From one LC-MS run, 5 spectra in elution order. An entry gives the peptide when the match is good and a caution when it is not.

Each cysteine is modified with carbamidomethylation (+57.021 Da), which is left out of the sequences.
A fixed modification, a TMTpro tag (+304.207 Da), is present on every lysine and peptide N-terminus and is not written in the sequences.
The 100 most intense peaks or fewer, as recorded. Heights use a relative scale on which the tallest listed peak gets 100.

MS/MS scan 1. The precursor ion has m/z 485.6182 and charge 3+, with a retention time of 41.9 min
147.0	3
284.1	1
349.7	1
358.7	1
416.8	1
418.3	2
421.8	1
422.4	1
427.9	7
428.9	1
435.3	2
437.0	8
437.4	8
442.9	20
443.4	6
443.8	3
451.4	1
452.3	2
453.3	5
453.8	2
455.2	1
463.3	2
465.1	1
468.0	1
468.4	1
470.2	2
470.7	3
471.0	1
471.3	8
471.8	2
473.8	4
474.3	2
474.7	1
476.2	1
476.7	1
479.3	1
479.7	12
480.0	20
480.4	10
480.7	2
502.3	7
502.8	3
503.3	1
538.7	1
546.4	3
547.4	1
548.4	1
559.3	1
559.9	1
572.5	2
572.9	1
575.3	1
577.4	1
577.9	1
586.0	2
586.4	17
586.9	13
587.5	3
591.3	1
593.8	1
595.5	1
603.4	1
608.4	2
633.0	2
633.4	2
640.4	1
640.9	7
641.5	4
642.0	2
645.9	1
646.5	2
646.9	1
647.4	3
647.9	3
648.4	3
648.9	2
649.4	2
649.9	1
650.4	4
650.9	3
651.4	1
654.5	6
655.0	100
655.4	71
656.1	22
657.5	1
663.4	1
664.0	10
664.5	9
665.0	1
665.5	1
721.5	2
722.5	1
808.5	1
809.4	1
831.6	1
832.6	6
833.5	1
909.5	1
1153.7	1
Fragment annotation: y(1) +Q (147.0), y(4) +PAH (452.3), y(6) +LR (721.5), b(1) +L (418.3), b(2) +Q (546.4), b(3) +T (647.4), b(6)++ +SLR (502.3), b(8)++ +PA (586.4), b(9)++ +H (655.0), b(9)+++ (437.4), prec-H2O+++ (480.0), b(2) iso1 (547.4), y(6) iso1 (722.5)
Ranking:
1) LQTSLRPAHQ [99%]
PTMs: only the fixed ones
Elemental formula: C57[13C]7H108N18[15N]2O18
Precursor mass error: +0.1 ppm
Bond coverage: 7 of 9

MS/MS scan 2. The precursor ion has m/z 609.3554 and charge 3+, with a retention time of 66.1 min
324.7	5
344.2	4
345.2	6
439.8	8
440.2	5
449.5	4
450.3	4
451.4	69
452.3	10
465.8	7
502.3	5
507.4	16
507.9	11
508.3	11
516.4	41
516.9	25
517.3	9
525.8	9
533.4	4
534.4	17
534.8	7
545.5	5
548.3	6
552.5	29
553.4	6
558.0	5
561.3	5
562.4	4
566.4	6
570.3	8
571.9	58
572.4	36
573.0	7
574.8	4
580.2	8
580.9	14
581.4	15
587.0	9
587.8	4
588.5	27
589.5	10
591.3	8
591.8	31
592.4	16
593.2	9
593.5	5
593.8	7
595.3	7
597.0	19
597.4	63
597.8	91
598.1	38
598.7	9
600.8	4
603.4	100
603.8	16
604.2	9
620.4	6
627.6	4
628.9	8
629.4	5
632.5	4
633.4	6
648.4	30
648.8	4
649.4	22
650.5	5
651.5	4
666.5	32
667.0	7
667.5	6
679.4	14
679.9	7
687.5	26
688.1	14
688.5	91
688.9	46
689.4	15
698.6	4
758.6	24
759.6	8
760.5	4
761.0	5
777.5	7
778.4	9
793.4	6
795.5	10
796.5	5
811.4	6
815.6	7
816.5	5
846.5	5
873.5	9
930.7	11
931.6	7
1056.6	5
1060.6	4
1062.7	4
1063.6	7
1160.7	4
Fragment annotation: y(1) +K (451.4), y(2) +T (552.5), y(3) +N (666.5), y(4) +E (795.5), y(7)++ +GDT (534.8), b(3) +VAL (588.5), b(4) +V (687.5), b(5) +A (758.6), b(6) +G (815.6), b(7) +D (930.7), b(7)++ (465.8), b(8)++ +T (516.4), b(9) +E (1160.7), b(9)++ (580.9), b(11)++ +NT (688.5), y(3)-H2O (648.4), y(4)-H2O (777.5), b(8)-H2O++ (507.4), b(9)-H2O++ (571.9), b(11)-H2O++ (679.4), prec-H2O+++ (603.4), y(1) iso1 (452.3), y(2) iso1 (553.4), b(3) iso1 (589.5), b(5) iso1 (759.6), y(4) iso1 (796.5), b(6) iso1 (816.5), b(7) iso1 (931.6)
Ranking:
1) VALVAGDTENTK [99%]
PTMs: only the fixed ones
Elemental formula: C67[13C]14H138N16[15N]4O26
Precursor mass error: +0.1 ppm
Bond coverage: 9 of 11

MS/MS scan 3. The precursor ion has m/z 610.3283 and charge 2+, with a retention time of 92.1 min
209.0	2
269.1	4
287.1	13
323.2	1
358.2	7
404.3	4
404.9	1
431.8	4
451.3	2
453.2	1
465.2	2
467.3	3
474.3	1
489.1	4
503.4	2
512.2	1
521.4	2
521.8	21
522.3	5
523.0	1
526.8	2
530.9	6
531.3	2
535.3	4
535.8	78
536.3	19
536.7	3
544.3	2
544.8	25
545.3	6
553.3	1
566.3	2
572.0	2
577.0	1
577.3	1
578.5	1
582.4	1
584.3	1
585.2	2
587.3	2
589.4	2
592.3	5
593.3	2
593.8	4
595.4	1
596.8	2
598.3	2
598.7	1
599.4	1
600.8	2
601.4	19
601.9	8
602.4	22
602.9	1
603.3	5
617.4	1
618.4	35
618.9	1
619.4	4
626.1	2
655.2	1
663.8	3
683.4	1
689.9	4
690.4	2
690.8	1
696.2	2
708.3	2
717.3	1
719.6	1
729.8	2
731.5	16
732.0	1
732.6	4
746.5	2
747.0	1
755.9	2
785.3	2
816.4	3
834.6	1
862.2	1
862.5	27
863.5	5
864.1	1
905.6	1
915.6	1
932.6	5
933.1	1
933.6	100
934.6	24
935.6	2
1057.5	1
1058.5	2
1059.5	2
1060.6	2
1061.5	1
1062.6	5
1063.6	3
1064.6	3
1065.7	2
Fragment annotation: y(2) +HM (287.1), y(3) +A (358.2), y(4) +M (489.1), y(5) +L (602.4), y(7) +VD (816.4), b(1) +V (404.3), b(3) +VD (618.4), b(4) +L (731.5), b(5) +M (862.5), b(6) +A (933.6), b(7)++ +H (535.8), y(2)-H2O (269.1), prec-H2O++ (601.4), b(5) iso1 (863.5), b(6) iso1 (934.6)
Ranking:
1) VVDLMAHM [99%]
PTMs: only the fixed ones
Elemental formula: C47[13C]7H91N11[15N]2O14S2
Precursor mass error: -0.4 ppm
Bond coverage: 6 of 7

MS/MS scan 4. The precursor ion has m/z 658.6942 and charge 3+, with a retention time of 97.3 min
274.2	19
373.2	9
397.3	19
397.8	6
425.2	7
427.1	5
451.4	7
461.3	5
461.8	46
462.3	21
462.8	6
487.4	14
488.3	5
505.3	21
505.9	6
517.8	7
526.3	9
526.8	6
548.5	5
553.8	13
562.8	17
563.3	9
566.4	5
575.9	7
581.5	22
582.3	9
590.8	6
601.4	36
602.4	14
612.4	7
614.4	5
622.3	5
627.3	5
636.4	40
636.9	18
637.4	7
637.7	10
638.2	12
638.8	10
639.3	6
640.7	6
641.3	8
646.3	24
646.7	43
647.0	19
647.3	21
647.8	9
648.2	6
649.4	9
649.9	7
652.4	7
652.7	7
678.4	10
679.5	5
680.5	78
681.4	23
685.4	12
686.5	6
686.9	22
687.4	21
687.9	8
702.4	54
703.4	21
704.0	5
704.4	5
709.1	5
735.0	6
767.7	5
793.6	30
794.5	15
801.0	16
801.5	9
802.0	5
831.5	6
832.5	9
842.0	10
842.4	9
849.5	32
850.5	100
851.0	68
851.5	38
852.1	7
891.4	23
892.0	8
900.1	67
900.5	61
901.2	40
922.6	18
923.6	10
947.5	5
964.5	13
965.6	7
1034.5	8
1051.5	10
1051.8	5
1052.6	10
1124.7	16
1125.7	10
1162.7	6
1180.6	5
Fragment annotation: y(2) +VR (274.2), y(3) +V (373.2), y(4) +N (487.4), y(5) +N (601.4), y(6) +T (702.4), y(7) +F (849.5), y(7)++ (425.2), y(8) +D (964.5), y(9) +S (1051.5), y(9)++ (526.3), y(10) +E (1180.6), y(10)++ (590.8), b(2) +YI (581.5), b(3) +V (680.5), b(4) +L (793.6), b(5) +E (922.6), b(5)++ (461.8), b(7) +SD (1124.7), b(7)++ (562.8), b(8)++ +F (636.4), b(9)++ +T (686.9), b(11)++ +NN (801.0), b(12)++ +V (850.5), b(13)++ +V (900.1), y(6)-NH3 (685.4), y(7)-H2O (831.5), y(7)-NH3 (832.5), y(8)-NH3 (947.5), y(9)-NH3 (1034.5), b(7)-H2O++ (553.8), y(4) iso1 (488.3), b(2) iso1 (582.3), y(5) iso1 (602.4), b(3) iso1 (681.4), y(6)-NH3 iso1 (686.5), y(6) iso1 (703.4), b(4) iso1 (794.5), b(5) iso1 (923.6), y(8) iso1 (965.6), b(7) iso1 (1125.7)
Ranking:
1) YIVLESDFTNNVVR with an M+1 precursor [99%]
PTMs: only the fixed ones
Elemental formula: C83[13C]7H142N20[15N]2O27
Bond coverage: 12 of 13

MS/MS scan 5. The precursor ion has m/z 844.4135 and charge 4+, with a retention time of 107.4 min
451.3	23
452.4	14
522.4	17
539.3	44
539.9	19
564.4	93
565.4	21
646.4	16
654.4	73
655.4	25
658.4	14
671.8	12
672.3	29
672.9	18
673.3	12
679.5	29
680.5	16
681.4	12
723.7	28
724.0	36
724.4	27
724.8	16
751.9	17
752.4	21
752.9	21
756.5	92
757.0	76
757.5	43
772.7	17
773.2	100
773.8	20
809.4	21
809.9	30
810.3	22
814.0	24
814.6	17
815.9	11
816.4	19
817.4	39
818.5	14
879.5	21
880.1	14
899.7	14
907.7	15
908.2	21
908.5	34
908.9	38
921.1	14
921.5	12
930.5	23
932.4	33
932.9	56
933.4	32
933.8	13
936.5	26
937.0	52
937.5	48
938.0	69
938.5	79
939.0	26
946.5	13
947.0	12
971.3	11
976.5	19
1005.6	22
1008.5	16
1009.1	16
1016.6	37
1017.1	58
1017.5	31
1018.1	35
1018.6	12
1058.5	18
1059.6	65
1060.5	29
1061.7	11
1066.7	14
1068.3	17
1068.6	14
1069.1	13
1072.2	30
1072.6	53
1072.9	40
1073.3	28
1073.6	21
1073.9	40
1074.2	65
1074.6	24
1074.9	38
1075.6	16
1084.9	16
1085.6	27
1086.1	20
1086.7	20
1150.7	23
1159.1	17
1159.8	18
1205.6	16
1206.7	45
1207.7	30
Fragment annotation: y(1) +K (451.3), y(2) +L (564.4), y(3) +D (679.5), y(5) +IE (921.5), y(10)++ (756.5), y(11)++ +D (814.0), y(12)++ +M (879.5), y(13)++ +N (936.5), y(14)++ +C (1016.6), y(15)+++ +H (724.0), b(2) +SF (539.3), b(3) +N(+0.98) (654.4), b(4) +Y (817.4), b(5) +I (930.5), b(6) +E (1059.6), b(7) +F (1206.7), b(9)++ +HC (752.4), b(10)++ +N (809.4), b(12)++ +MD (932.4), y(2) iso1 (565.4), b(3) iso1 (655.4), y(3) iso1 (680.5), b(4) iso1 (818.5), b(6) iso1 (1060.5), b(7) iso1 (1207.7)
Ranking:
1) SFN(+0.98)YIEFHCNMDGYVDRIEDLK [80%]
2) SFNYIEFHCN(+0.98)MDGYVDRIEDLK [5%]

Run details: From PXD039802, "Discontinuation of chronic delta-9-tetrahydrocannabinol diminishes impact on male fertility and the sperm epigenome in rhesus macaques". Species sampled: Macaca mulatta. The sample: run type: fraction series; material: seminal fluid; mixed conditions: pre-THC, moderate THC, heavy THC and post-discontinuation samples plus pooled reference. Proteins were proteolysed with trypsin. Measurements were performed with Orbitrap Fusion as the instrument. The fragment scans are low resolution (about ±0.5 m/z).